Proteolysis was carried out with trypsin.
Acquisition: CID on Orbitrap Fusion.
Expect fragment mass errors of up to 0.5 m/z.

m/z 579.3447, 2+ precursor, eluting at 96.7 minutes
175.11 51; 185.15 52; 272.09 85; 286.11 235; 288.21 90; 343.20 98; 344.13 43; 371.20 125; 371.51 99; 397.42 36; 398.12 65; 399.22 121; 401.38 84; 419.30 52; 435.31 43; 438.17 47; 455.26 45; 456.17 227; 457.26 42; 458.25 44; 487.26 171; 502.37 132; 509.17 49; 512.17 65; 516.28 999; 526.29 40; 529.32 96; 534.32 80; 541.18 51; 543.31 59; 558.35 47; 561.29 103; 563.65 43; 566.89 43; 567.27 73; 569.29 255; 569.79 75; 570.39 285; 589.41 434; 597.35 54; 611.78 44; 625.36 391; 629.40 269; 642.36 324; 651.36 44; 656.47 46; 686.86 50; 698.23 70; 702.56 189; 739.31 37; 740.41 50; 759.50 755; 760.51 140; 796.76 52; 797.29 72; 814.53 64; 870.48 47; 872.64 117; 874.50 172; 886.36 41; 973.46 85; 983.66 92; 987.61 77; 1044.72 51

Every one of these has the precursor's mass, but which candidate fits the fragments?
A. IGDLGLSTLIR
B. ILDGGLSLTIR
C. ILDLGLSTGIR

IGDLGLSTLIR (A). Number of matched b and y ions: 17 for A, 13 for B and 8 for C.

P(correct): 0.99
Peak assignments: {"175.11": "y1", "288.21": "y2", "401.38": "y3", "502.37": "y4", "589.41": "y5", "702.56": "y6", "759.50": "y7", "872.64": "y8", "987.61": "y9", "1044.72": "y10", "286.11": "b3", "399.22": "b4", "456.17": "b5", "569.29": "b6", "656.47": "b7", "870.48": "b9", "983.66": "b10", "371.51": "y7-H2O++", "438.17": "b5-H2O", "570.39": "precursor-H2O++", "457.26": "b5 iso1", "760.51": "y7 iso1"}